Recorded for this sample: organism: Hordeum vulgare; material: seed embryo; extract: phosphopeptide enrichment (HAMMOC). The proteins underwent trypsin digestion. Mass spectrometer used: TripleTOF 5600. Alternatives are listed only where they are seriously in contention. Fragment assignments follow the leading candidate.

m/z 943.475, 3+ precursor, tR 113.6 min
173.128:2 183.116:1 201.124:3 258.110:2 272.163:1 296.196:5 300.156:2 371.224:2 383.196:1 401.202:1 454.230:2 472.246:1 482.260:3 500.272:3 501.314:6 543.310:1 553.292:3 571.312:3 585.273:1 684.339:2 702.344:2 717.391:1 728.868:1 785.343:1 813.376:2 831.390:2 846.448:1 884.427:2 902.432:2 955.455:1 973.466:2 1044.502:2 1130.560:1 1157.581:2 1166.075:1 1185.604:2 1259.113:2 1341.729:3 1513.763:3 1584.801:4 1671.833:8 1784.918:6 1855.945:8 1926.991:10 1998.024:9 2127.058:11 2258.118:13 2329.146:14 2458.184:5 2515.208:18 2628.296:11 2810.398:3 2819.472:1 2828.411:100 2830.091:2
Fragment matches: y5 501.314 | y7 717.391 | y11 1185.604 | y12 1341.729 | y13++ 728.868 | y14 1513.763 | y15 1584.801 | y16 1671.833 | y17 1784.918 | y18 1855.945 | y19 1926.991 | y20 1998.024 | y21 2127.058 | y22 2258.118 | y23 2329.146 | y24 2458.184 | y25 2515.208 | y26 2628.296 | b2 201.124 | b4 371.224 | b5 500.272 | b6 571.312 | b7 702.344 | b8 831.390 | b9 902.432 | b10 973.466 | b11 1044.502 | b12 1157.581 | b2-H2O 183.116 | b3-H2O 296.196 | b5-H2O 482.260 | b6-H2O 553.292 | b7-H2O 684.339 | b8-H2O 813.376 | b9-H2O 884.427 | b10-H2O 955.455 | a2 173.128 | a6 543.310 | prec 2828.411 | int. GEA 258.110 | int. TIG 272.163 | int. IGE 300.156 | int. TIGE 401.202
Putative IDs:
- VTIGEAMEAAALSAGDRPLEETDAAAIR (0.99)
Modifications: none; Molecular formula: C118H198N34O44S; Share of listed intensity explained: 94%; Neutral mass: 2827.403 Da; Order taken from the database: V1-T2, P18-E21, T22-D23, A24-R28